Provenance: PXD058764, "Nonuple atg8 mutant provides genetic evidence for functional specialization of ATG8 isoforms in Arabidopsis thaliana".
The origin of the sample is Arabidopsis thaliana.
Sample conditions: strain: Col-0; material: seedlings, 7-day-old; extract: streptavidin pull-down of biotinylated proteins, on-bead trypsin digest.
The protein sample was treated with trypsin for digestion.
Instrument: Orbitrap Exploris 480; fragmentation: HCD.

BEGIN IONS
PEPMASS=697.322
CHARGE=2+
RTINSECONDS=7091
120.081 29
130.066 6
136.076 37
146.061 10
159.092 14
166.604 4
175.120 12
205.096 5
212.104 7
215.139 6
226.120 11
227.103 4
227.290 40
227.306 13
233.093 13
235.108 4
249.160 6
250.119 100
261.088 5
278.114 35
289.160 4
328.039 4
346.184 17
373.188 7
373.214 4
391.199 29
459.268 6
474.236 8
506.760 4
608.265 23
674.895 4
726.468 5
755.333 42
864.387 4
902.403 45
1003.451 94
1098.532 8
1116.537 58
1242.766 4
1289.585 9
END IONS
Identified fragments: y1 175.120 | y2 289.160 | y3 346.184 | y4 459.268 | y5 608.265 | y6 755.333 | y7 902.403 | y8 1003.451 | y9 1116.537 | b2 278.114 | b3 391.199 | y9-H2O 1098.532 | b2-NH3 261.088 | b3-H2O 373.188 | b4-H2O 474.236 | a2 250.119 | LT internal 215.139 | imm. F 120.081 | imm. Y 136.076
Possible peptides:
  NYLTFFC[+45.9877]LGNR (99%)
PTMs: methylthio (MMTS) blocking on C7
Monoisotopic mass: 1392.6319 Da
Matched intensity: 76%
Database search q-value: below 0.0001
Neutral mass: 1392.629 Da